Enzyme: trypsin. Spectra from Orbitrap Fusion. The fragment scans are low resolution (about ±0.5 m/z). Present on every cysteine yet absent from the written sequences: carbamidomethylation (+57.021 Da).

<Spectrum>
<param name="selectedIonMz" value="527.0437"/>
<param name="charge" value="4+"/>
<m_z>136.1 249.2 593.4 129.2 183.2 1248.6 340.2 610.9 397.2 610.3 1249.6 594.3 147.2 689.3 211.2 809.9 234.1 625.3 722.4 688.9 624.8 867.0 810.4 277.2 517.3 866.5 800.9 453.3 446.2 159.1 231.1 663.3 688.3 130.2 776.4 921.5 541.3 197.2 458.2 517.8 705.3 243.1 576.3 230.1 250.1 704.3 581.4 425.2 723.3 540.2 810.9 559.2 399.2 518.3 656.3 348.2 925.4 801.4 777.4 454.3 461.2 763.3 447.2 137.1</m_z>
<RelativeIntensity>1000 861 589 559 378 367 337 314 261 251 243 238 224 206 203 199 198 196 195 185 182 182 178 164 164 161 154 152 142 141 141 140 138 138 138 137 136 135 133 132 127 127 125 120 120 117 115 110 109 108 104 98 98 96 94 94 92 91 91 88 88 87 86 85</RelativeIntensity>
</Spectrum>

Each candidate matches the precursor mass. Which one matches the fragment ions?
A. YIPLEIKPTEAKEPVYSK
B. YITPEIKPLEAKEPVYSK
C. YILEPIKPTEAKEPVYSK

YIPLEIKPTEAKEPVYSK, choice A. The matched b and y ions number 17 for A, 12 for B and 14 for C.

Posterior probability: 99%
Peak annotations: 136.1 -> immonium Y | 249.2 -> a2 | 593.4 -> y5 | 129.2 -> y1-18 | 1248.6 -> y11 | 397.2 -> y3 | 1249.6 -> y11 M+1 | 594.3 -> y5 M+1 | 147.2 -> y1 | 809.9 -> y14^2 | 234.1 -> y2 | 722.4 -> y6 | 688.9 -> y12^2 | 624.8 -> y11^2 or b16^3 | 867.0 -> y15^2 | 277.2 -> b2 | 921.5 -> y8 | 576.3 -> y10^2 or y5-17 | 723.3 -> y6 M+1